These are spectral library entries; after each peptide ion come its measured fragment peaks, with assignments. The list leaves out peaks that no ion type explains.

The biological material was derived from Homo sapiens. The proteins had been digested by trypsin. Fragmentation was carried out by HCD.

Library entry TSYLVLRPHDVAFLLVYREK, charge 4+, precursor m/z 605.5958
120.081	260	F immonium
136.076	999	Y immonium
161.093	506	a2+
189.088	358	b2+
223.108	176	internal-SY-CO
249.161	265	internal-YL-CO
251.103	98	internal-SY
277.156	171	internal-YL
334.141	338	b3-H2O+
347.698	98	y5++
352.151	171	b3+
404.242	131	y6++
432.257	88	y3+
460.783	77	y7++
534.318	88	y8++
591.820	92	b10++
595.322	744	y4+
641.356	120	b11++
652.382	225	y16+++
676.872	408	b12++
677.373	412	b12++ iso1
690.076	217	y17+++
690.410	303	y17+++ iso1
694.390	990	y5+
744.431	182	y18+++
750.405	203	b13++
773.442	80	y19+++
807.473	901	y6+
920.559	331	y7+
928.536	112	y15++
978.070	169	y16++
1067.629	239	y8+
1138.663	158	y9+
Conf.: confident

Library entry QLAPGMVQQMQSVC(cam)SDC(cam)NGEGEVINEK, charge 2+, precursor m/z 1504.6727
147.113	75	y1+
155.082	57	internal-PG
242.151	245	b2+
258.147	57	y2-H2O+
276.158	60	y2+
286.123	232	internal-PGM
295.178	56	b3-H2O+
296.161	70	b3-NH3+
313.188	216	b3+
373.176	56	y3-NH3+
385.191	298	internal-PGMV
390.200	699	y3+
450.238	341	b5-NH3+
503.284	583	y4+
513.251	308	internal-PGMVQ
581.278	222	b6-NH3+
598.305	90	b6+
602.356	421	y5+
641.305	298	internal-PGMVQQ
680.350	80	b7-NH3+
697.366	108	b7+
788.417	450	y7+
825.431	105	b8+
974.475	279	y9+
1067.491	97	b10-NH3+
1068.495	99	b10-NH3+ iso1
1088.516	65	y10+
1248.532	236	y11+
1340.063	248	y24-NH3++
1348.585	537	y24++
1349.080	999	y24++ iso1
1363.581	77	y12+
1450.603	86	y13+
1496.140	352	precursor-NH3++
1610.665	365	y14+
Conf.: confident

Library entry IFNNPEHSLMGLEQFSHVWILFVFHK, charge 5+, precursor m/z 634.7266
110.071	318	H immonium
120.081	999	F immonium
129.102	266	y1-H2O+
159.092	255	W immonium
229.092	117	internal-NN
233.164	667	a2+
261.159	235	b2+
262.118	180	internal-FN
266.161	141	y2-H2O+
284.171	301	y2+
285.134	158	internal-FH
431.240	324	y3+
530.309	339	y4+
677.377	683	y5+
780.427	125	y12++
790.459	342	y6+
835.948	162	y13-NH3++
836.446	192	y13-NH3++ iso1
844.462	140	y13++
894.461	145	y22+++
894.794	280	y22+++ iso1
899.977	107	y14-H2O++
903.541	146	y7+
908.981	178	y14++
909.479	233	y14++ iso1
994.034	191	y16++
994.533	348	y16++ iso1
1040.998	225	b18++
1059.558	107	y17++
1060.054	160	y17++ iso1
1089.626	286	y8+
1134.041	168	b19++
1188.700	124	y9+
1240.578	120	b11+
Conf.: confident